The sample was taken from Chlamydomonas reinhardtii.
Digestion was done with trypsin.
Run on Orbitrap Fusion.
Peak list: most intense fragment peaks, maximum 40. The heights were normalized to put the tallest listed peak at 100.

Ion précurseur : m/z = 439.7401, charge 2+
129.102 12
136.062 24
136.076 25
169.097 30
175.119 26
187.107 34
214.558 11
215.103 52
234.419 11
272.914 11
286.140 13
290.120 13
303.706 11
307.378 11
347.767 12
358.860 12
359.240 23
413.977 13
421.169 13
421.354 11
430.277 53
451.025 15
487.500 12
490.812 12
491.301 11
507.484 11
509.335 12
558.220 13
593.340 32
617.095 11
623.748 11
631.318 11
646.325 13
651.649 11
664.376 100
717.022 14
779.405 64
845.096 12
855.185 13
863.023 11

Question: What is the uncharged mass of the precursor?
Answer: 877.466 Da [(m/z − 1.00728) × 2].

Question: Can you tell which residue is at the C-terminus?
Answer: R = arginine.

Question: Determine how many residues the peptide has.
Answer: 8 residues in total.

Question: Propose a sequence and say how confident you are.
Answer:
* VDAYALAR - almost certain, 99%

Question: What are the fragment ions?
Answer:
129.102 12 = unknown
136.062 24 = unknown
136.076 25 = imm. Y
169.097 30 = unknown
175.119 26 = y1
187.107 34 = a2
214.558 11 = unknown
215.103 52 = b2
234.419 11 = unknown
272.914 11 = unknown
286.140 13 = b3
290.120 13 = unknown
303.706 11 = unknown
307.378 11 = unknown
347.767 12 = unknown
358.860 12 = unknown
359.240 23 = y3
413.977 13 = unknown
421.169 13 = internal DAYA
421.354 11 = unknown
430.277 53 = y4
451.025 15 = unknown
487.500 12 = unknown
490.812 12 = unknown
491.301 11 = unknown
507.484 11 = unknown
509.335 12 = unknown
558.220 13 = unknown
593.340 32 = y5
617.095 11 = unknown
623.748 11 = unknown
631.318 11 = unknown
646.325 13 = unknown
651.649 11 = unknown
664.376 100 = y6
717.022 14 = unknown
779.405 64 = y7
845.096 12 = unknown
855.185 13 = unknown
863.023 11 = unknown